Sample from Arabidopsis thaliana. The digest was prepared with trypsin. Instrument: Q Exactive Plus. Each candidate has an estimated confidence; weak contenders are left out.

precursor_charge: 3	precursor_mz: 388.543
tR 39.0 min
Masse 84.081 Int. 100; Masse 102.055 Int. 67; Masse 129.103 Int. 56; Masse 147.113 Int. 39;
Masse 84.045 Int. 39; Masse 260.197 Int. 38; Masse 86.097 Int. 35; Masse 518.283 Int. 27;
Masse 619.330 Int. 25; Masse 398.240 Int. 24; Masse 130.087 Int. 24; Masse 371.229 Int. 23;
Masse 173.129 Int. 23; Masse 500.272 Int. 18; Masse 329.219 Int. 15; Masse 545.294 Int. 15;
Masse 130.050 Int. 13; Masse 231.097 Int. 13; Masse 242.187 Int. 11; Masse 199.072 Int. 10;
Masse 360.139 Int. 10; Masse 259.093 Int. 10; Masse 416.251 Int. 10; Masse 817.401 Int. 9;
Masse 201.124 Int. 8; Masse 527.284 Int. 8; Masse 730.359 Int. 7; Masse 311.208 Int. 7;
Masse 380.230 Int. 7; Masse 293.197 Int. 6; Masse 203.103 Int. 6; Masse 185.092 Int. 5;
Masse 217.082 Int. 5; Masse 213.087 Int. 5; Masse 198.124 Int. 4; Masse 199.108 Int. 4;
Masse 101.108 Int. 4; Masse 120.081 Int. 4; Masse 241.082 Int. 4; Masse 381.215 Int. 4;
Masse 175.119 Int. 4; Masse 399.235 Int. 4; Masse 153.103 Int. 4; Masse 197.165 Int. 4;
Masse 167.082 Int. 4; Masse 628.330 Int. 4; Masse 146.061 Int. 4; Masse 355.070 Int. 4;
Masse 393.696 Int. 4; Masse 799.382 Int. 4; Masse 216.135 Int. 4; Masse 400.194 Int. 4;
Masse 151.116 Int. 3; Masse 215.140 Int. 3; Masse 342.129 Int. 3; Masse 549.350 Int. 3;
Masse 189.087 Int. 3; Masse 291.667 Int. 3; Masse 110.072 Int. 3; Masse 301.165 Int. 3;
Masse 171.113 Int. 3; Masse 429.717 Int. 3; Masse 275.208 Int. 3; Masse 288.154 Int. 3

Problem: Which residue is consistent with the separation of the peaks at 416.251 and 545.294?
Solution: The match is glutamate (E): gap 129.043, residue mass 129.043.

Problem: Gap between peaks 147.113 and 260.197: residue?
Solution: A difference of 113.084 is observed; it matches leucine or isoleucine (L/I), residue mass 113.084.

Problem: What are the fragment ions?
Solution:
- 147.113: y1 +K
- 260.197: y2 +L
- 518.283: y4 +EE
- 619.330: y5 +T
- 216.135: b2 +KS
- 329.219: b3 +I
- 416.251: b4 +S
- 545.294: b5 +E
- 129.103: y1-18
- 130.087: y1-17
- 242.187: y2-18
- 371.229: y3-18
- 500.272: y4-18
- 301.165: y5-18^2
- 730.359: y6-18
- 817.401: y7-18
- 198.124: b2-18
- 199.108: b2-17
- 311.208: b3-18
- 398.240: b4-18
- 527.284: b5-18
- 628.330: b6-18
- 101.108: a1
- 173.129: SI-28 internal
- 189.087: SE-28 internal
- 199.072: SE-18 internal
- 201.124: SI internal
- 203.103: ET-28 internal
- 213.087: ET-18 internal
- 217.082: SE internal
- 231.097: ET internal
- 241.082: EE-18 internal
- 259.093: EE internal
- 288.154: SIS internal
- 342.129: ETE-18 internal
- 360.139: ETE internal
- 84.045: E-18 immonium
- 84.081: K-17 immonium
- 86.097: L/I immonium
- 102.055: E immonium

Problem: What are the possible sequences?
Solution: {"KSISETEELK": "99%"}